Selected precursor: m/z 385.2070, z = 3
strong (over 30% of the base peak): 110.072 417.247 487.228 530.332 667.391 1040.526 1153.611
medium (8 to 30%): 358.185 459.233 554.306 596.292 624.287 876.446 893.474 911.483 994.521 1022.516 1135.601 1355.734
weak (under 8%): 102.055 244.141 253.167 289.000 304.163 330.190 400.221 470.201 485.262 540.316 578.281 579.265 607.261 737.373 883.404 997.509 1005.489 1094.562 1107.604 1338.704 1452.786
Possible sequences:
- RSNEHIREL [99%]
PTMs: none
Chemical formula: C47H80N18O16
Precursor mass error: -0.7 ppm
Protein: Annexin A11 (ANXA11, P50995)
Species: Homo sapiens
Observed mass: 1152.599 Da
Ions assigned:
| m/z | ion |
|---|---|
| 102.055 | imm E |
| 110.072 | imm H |
| 244.141 | b2 |
| 304.163 | y7^3 |
| 330.190 | a3 |
| 358.185 | b3 |
| 400.221 | y3-NH3 |
| 417.247 | y3 |
| 459.233 | a4 |
| 470.201 | b4-NH3 |
| 487.228 | b4 |
| 530.332 | y4 |
| 596.292 | a5 |
| 607.261 | b5-NH3 |
| 624.287 | b5 |
| 667.391 | y5 |
| 737.373 | b6 |
| 876.446 | b7-NH3 |
| 893.474 | b7 |
| 994.521 | a8 |
| 997.509 | y8 |
| 1005.489 | b8-NH3 |
| 1022.516 | b8 |
| 1153.611 | precursor |

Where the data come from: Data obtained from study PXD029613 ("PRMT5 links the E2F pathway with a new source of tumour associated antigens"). The sample originates from Homo sapiens. The sample: strain: HCT116; material: colon cancer cells. Peptides analyzed as is, no protease digest. The peptides were measured on Orbitrap Fusion Lumos.